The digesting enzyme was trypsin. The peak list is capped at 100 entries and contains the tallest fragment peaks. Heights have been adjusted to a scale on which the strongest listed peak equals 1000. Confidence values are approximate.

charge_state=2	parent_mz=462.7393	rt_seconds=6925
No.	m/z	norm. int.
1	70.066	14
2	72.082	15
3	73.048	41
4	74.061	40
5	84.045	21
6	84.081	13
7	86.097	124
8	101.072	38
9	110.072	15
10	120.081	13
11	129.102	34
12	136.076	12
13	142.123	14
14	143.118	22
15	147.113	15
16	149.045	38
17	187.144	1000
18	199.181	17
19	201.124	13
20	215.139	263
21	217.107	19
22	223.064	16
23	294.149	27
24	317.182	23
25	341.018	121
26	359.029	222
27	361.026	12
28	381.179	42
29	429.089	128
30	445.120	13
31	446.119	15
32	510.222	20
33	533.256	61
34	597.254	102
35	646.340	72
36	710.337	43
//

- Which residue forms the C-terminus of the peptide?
  Lysine (K)

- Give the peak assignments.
  y1 +K	147.113
y2 +M(ox)	294.149
y3 +S	381.179
y4 +E	510.222
y5 +S	597.254
y6 +L	710.337
b2 +TL	215.139
y1-H2O	129.102
y3-CH4SO	317.182
y5-CH4SO	533.256
y6-CH4SO	646.340
a1	74.061
a2	187.144
int(LS)	201.124
immonium E-H2O	84.045
immonium K-NH3	84.081
immonium L/I	86.097

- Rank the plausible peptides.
  TLLSESM(ox)K
How sure: near certain

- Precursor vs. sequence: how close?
  The mass error is +0.7 ppm, as the calculated m/z is 462.7390.

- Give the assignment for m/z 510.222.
  That's y4 at m/z 510.222, in other words the last 4 residues (ESMK), charge 1+.

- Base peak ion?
  The peak at m/z 187.144 is the ion a2, which here means the first 2 residues (TL), charge 1+, minus CO.